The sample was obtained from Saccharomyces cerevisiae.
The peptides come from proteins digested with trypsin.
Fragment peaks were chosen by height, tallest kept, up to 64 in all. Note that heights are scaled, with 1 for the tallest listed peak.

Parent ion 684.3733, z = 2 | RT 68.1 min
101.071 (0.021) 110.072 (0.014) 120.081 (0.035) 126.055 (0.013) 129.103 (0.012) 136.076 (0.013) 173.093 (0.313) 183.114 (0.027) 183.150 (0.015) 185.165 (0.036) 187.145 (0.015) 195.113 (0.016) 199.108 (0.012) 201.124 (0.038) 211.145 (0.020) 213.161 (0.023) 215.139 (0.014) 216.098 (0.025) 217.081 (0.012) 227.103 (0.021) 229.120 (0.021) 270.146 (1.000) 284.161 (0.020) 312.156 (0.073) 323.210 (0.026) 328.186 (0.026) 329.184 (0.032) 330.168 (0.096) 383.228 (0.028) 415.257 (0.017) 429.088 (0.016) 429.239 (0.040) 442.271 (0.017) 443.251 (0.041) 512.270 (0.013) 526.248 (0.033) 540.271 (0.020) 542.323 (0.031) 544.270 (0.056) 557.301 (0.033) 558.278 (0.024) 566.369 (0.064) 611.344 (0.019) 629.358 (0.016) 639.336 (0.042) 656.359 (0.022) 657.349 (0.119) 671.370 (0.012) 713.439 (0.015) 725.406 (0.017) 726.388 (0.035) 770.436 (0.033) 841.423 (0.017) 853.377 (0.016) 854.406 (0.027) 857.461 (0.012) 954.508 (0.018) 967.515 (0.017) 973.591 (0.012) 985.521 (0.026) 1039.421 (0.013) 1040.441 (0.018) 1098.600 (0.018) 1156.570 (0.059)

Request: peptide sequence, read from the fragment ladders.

A precursor at m/z 684.3733 with charge 2+ means a neutral mass of 1366.732 Da.

In the y series, reading runs from the C-terminus and begins at water plus a proton (19.018):
y2 173.093: +154.075 = a mass that would fit G + P
y3 270.146: +97.053 = P
y4 383.228: +113.082 = L/I
The whole peptide (MH+) lies 984.51 above the last y ion, matching unidentified residues

Reading the b ions from the N-terminus, with a proton (1.007) as the start:
b2 201.124: +200.117 = a mass that would fit L/I + S, or T + V
b3 330.168: +129.044 = E
b4 443.251: +113.083 = L/I
b5 542.323: +99.072 = V
b6 657.349: +115.026 = D
b7 770.436: +113.087 = L/I
b8 857.461: +87.025 = S
b9 985.521: +128.060 = Q
b10 1098.600: +113.079 = L/I
The last b ion falls 251.13 short of MH+ minus water, which corresponds to unidentified residues

Result: (200.117 Da)ELVDLSQLP(154.075 Da), incomplete where a mass is shown. L = Leu or Ile.

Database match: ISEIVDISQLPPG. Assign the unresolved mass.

IS accounts for the 200.117 gap (calc. 200.116).
PG accounts for the 154.075 gap (calc. 154.074).
Its calculated mass is 1366.734 Da, and the precursor gives 1366.732.

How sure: very strong
Matched peaks: 101.071 imm Q; 173.093 y2; 183.114 b2-18; 183.150 int. LP-28; 185.165 int. IV-28; 195.113 int. PP; 201.124 b2; 211.145 int. LP; 213.161 int. IV; 216.098 int. SQ; 217.081 int. SE; 229.120 int. DI; 270.146 y3; 312.156 b3-18; 328.186 int. IVD; 329.184 int. ISQ; 330.168 b3; 383.228 y4; 415.257 a4; 442.271 int. ISQL; 443.251 b4; 542.323 b5; 639.336 b6-18; 657.349 b6; 770.436 b7; 857.461 b8; 967.515 b9-18; 985.521 b9; 1098.600 b10